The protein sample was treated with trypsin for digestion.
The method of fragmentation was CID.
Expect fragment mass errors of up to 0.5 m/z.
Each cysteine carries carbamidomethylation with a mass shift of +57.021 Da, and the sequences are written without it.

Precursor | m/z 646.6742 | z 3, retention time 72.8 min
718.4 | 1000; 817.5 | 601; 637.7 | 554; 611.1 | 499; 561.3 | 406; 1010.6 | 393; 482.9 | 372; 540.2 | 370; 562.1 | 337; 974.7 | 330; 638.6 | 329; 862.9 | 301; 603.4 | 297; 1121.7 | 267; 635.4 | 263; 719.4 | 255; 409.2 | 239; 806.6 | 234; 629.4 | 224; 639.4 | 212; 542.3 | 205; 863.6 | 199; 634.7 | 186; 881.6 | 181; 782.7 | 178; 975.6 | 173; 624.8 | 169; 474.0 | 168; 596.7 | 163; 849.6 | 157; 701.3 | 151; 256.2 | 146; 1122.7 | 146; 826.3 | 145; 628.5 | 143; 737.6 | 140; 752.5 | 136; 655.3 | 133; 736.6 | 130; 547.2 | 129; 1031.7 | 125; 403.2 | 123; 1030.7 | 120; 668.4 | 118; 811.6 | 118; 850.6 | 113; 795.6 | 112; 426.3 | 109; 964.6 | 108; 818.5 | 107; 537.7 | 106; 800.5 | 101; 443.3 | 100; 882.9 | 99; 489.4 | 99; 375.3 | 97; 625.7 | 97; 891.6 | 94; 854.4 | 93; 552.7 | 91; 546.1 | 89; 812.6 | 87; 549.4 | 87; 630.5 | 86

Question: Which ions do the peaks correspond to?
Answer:
- 375.3: y3+ +SLR
- 489.4: y4+ +N
- 603.4: y5+ +N
- 718.4: y6+ +D
- 817.5: y7+ +V
- 964.6: y8+ +F
- 482.9: y8++
- 806.6: y14++
- 862.9: y15++ +I
- 426.3: b4+
- 811.6: b8+
- 974.7: b9+ +Y
- 1121.7: b10+ +F
- 561.3: b10++
- 611.1: b11++ +V
- 668.4: b12++ +D
- 782.7: b14++ +NN
- 826.3: b15++ +S
- 701.3: y6-NH3+
- 409.2: y7++ or b4-NH3+
- 719.4: y6+ isotope
- 818.5: y7+ isotope
- 975.6: b9+ isotope
- 1122.7: b10+ isotope

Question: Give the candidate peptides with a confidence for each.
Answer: VNIVKGEAYFVDNNSLR
Chance of being right: 99%
Other possibilities: none

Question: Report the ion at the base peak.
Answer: You are looking at y6+ at m/z 718.4, which corresponds to the last 6 residues (DNNSLR), charge 1+.

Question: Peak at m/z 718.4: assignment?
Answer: The peak at m/z 718.4 comes from y6+, that is, the last 6 residues (DNNSLR), charge 1+.

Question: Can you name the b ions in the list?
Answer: b4, b8, b9, b10, b11, b12, b14 and b15.

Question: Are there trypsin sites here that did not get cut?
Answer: 1; cleavage was missed after K5.